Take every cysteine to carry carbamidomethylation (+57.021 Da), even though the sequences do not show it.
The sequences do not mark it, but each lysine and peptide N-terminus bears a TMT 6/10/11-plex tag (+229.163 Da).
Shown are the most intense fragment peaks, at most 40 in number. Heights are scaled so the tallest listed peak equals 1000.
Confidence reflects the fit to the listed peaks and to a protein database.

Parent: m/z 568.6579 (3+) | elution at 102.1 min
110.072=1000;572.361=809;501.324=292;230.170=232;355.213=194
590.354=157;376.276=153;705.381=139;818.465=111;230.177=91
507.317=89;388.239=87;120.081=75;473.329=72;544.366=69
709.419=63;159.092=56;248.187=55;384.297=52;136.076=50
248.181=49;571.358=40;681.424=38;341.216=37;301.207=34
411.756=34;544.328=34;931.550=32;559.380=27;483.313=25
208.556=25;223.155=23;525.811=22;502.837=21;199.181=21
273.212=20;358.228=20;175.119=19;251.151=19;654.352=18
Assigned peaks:
110.07 imm(H)
223.16 HL-28 internal
230.17 whole tag
251.15 HL internal
273.21 a1
301.21 b1
355.21 b5^2
376.28 y1
388.24 b2
411.76 b6^2
473.33 a3
483.31 b3-18
501.32 b3
507.32 y2
525.81 b8^2
544.37 a4
572.36 b4
590.35 y3-64
654.35 y3
681.42 a5
705.38 y4-64
709.42 b5
818.47 y5-64
931.55 y6-64
ID: ASLAHLLDM(ox)MK [0.98]
Elemental formula: C69[13C]8H132N16[15N]2O20S2
Monoisotopic mass: 1702.9516 Da
Backbone bonds with an ion: 9 of 10
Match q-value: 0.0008
Precursor neutral mass: 1702.952 Da
Stretches of unproven order: L7-D8

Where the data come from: The specimen is from Homo sapiens. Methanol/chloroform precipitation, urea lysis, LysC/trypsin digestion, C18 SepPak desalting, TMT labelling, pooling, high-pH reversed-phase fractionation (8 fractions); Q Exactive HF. Sample conditions: run type: fraction series; material: cells; fraction: 8. enzyme=trypsin. Mass spectrometer Q Exactive HF, fragmentation HCD.